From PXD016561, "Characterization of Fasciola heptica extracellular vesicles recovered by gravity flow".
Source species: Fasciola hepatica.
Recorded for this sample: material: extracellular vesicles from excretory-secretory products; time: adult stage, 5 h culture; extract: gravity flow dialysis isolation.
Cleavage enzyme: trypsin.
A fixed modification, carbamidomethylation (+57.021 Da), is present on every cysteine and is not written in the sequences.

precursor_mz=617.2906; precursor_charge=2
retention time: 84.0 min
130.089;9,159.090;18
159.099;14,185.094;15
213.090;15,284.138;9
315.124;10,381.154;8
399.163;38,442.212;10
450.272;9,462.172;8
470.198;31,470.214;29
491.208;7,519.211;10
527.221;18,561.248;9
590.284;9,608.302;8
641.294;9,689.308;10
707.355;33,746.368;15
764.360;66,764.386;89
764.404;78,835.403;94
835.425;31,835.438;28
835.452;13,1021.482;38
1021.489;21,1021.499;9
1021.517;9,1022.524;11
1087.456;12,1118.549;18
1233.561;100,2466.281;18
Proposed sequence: DPWAGPCGFVK, 0.99
Modified residues: only the fixed ones; Monoisotopic mass: 1232.5648 Da; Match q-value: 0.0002; Protein: Otoferlin (D915_003628, A0A4E0S279); Measured neutral mass: 1232.567 Da; Stretches of unproven order: P6-C7, G8-V10
Fragment assignments:
130.089;9 = y1-NH3,159.090;18 = W immonium
159.099;14 = none,185.094;15 = a2
213.090;15 = b2,284.138;9 = PW internal
315.124;10 = none,381.154;8 = b3-H2O
399.163;38 = b3,442.212;10 = none
450.272;9 = y4,462.172;8 = none
470.198;31 = b4,470.214;29 = none
491.208;7 = none,519.211;10 = none
527.221;18 = b5,561.248;9 = PCGFV internal
590.284;9 = none,608.302;8 = none
641.294;9 = none,689.308;10 = none
707.355;33 = y6,746.368;15 = none
764.360;66 = none,764.386;89 = y7
764.404;78 = none,835.403;94 = y8
835.425;31 = none,835.438;28 = none
835.452;13 = none,1021.482;38 = none
1021.489;21 = y9,1021.499;9 = none
1021.517;9 = none,1022.524;11 = none
1087.456;12 = b10,1118.549;18 = y10
1233.561;100 = p,2466.281;18 = none